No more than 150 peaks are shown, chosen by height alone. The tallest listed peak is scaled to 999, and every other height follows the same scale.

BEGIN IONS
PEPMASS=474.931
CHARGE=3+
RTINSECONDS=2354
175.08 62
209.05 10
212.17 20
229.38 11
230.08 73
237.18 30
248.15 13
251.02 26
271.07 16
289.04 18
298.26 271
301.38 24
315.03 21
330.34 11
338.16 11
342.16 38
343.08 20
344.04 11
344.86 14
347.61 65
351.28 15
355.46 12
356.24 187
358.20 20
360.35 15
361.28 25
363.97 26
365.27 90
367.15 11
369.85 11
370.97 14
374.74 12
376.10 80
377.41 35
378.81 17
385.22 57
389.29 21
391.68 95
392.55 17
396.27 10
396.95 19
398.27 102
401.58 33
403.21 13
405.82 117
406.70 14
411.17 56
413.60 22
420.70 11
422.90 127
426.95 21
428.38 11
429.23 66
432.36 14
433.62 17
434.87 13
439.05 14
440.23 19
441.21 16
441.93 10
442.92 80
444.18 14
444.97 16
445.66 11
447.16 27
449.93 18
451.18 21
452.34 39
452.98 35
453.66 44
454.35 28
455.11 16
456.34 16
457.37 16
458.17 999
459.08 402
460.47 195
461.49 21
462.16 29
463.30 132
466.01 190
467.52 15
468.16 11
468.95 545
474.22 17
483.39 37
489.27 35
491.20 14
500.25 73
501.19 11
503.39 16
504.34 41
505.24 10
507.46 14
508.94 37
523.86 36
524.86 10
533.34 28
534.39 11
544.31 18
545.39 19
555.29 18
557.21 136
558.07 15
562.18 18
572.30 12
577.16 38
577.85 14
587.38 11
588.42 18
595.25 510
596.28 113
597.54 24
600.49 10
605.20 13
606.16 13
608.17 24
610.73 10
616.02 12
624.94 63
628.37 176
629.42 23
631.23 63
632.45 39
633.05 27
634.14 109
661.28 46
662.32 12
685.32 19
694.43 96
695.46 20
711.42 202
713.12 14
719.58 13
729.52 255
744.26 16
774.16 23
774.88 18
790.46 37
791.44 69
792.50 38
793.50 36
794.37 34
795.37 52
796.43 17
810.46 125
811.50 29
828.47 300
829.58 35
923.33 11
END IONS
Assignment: (tmt)-QAAGATVHPWR
Probability correct: 0.99
Modified residues: a TMT 6/10/11-plex tag on the N-terminus
Elemental formula: C61[13C]4H100N19[15N]O16
Theoretical neutral mass: 1421.7731 Da
Share of listed intensity explained: 59%
Bond coverage: 10 of 10
Species: Homo sapiens
Precursor neutral mass: 1421.771 Da
Specificity: one end was not made by the enzyme
Order not shown by the fragments: none
What each peak is: y1 (175.08); y4^2+ (298.26); b6-H2O^2+ or y10^3+ (356.24); b1 (358.20); y2 (361.28); b6^2+ (365.27); y6^2+ (398.27); b7-H2O^2+ (405.82); b2 (429.23); y3 (458.17); y3 iso1 (459.08); prec-H2O^3+ (468.95); b3 (500.25); b3 iso1 (501.19); b4 (557.21); b4 iso1 (558.07); y4 (595.25); y4 iso1 (596.28); b5 (628.37); b5 iso1 (629.42); y5 (694.43); y5 iso1 (695.46); b6-H2O (711.42); b6 (729.52); y6 (795.37); y6 iso1 (796.43); b7-H2O (810.46); b7-H2O iso1 (811.50); b7 (828.47); b7 iso1 (829.58)

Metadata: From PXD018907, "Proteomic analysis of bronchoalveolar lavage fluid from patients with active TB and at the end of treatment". Taxon: Homo sapiens. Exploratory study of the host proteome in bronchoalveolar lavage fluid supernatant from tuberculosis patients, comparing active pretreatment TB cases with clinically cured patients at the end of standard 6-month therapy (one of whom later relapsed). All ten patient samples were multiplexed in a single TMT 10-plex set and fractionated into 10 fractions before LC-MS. Sample details: material: bronchoalveolar lavage fluid supernatant; mixed groups: active TB pretreatment and end of treatment in one TMT set; extract: albumin and IgG depleted, C18 StageTip fractionated peptides; fraction: fraction 5. Proteolytic enzyme: trypsin. Mass spectrometer Orbitrap Fusion Lumos, fragmentation CID. The fragment scans are low resolution (about ±0.5 m/z).